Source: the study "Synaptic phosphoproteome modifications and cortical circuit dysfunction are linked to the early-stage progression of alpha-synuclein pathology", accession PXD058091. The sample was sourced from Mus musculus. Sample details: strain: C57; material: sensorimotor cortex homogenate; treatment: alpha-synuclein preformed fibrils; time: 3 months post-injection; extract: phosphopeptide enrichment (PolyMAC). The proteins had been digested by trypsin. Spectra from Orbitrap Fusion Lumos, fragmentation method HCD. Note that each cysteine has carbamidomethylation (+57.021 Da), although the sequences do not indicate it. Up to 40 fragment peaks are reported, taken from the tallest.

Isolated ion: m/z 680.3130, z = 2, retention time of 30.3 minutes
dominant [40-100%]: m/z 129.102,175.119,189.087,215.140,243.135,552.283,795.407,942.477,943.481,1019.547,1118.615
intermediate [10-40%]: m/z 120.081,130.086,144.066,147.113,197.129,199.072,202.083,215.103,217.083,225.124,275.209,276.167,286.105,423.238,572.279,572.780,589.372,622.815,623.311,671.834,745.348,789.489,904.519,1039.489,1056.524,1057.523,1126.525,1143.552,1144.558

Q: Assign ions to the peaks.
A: y1 = 175.12 | y2 = 276.17 | y3 = 423.24 | y4 = 552.28 | y6 = 795.41 | y7 = 942.48 | y8 = 1056.52 | y9 = 1143.55 | y9(2+) = 572.28 | b2 = 217.08 | y8-NH3 = 1039.49 | y9-NH3 = 1126.53 | b2-H2O = 199.07 | b3-H2O = 286.11 | a2 = 189.09 | imm. F = 120.08 | y9(2+) M+1 = 572.78 | y7 M+1 = 943.48 | y8 M+1 = 1057.52 | y9 M+1 = 1144.56

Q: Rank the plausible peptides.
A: DTSNFDKEFTR
Probability: 99%
Probable second peptide in the scan: ELVDDSITNVKK (2+, m/z 680.87): y1 = 147.11 | b2 = 243.14 | y2 = 275.21 | y5 = 589.37 | y7 = 789.49 | y8 = 904.52 | y9 = 1019.55 | y10 = 1118.62